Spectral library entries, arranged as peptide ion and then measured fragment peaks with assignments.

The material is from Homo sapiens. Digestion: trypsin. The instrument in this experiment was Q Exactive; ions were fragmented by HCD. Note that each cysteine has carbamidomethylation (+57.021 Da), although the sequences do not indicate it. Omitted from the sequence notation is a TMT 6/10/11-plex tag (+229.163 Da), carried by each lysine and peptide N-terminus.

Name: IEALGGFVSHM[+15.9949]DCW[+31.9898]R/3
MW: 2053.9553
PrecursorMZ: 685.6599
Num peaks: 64
110.071 53 imm(H)
115.087 9
120.081 80 imm(F)
136.076 7
141.102 6
143.081 8
155.082 5
158.093 5 y1-NH3
175.119 24 y1
178.184 12
178.191 28
197.103 11 internal SH-CO
225.098 21 internal SH
226.119 5
227.067 5
230.170 33 intact tag
256.166 7
308.136 5
315.260 9 a1
343.255 17 b1
357.224 5
359.029 7
361.027 5
376.162 18 y2-NH3
376.277 11
393.234 6
433.298 21
436.257 7
444.302 6 a2
444.675 23
447.199 12
472.298 29 b2
488.191 6
513.325 5
515.338 8 a3
543.335 54 b3
545.287 8
553.219 39 y3
554.305 5
628.424 6 a4
650.338 5
656.420 26 b4
664.662 11
668.247 27 y4
713.442 23 b5
734.255 5
751.284 68 y5-CH4SO
770.463 100 b6
773.456 5
815.283 8 y5
888.344 22 y6-CH4SO
889.537 30 a7
917.532 40 b7
957.363 5
975.376 41 y7-CH4SO
1016.602 12 b8
1039.375 7 y7
1074.443 6 y8-CH4SO
1075.446 9
1085.622 7 b9-H2O
1086.625 10
1103.631 10 b9
1202.634 13
1335.548 6 y11-CH4SO
Probability correct: 90%

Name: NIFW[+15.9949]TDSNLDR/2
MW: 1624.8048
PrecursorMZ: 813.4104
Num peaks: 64
116.071 6
120.081 12 imm(F)
136.076 7
149.779 5
149.783 5
158.092 13 y1-NH3
159.091 5 imm(W)
172.097 4
173.150 5
175.087 17
175.119 100 y1
176.160 5
178.187 57
178.195 7
183.149 6
188.160 6
200.092 5
202.082 7 internal SN
212.103 5
217.082 5 internal TD
230.170 54 intact tag
248.181 6
252.134 5
258.124 5
273.120 10 y2-NH3
273.213 5
290.146 9 y2
316.219 18 a1
325.187 5
344.214 80 b1
345.198 6
350.151 10 internal FW[+15.9949]
356.145 5
386.204 5 y3-NH3
403.231 6 y3
429.303 34 a2
457.298 51 b2
474.324 5
493.204 5
500.247 8 y4-NH3
517.274 7 y4
552.277 6
576.372 9 a3
585.350 5
586.294 6 y5-H2O
587.279 5 y5-NH3
602.221 6
604.306 71 y5
604.367 41 b3
806.442 21 b4
820.381 6 y7
907.490 5 b5
909.528 9
952.537 5
1004.444 9 y8-H2O
1022.451 8 y8
1022.519 15 b6
1169.522 18 y9
1223.590 7 b8
1282.609 8 y10
1396.651 7
1467.686 16
1470.699 12
1471.696 12
Probability correct: 90%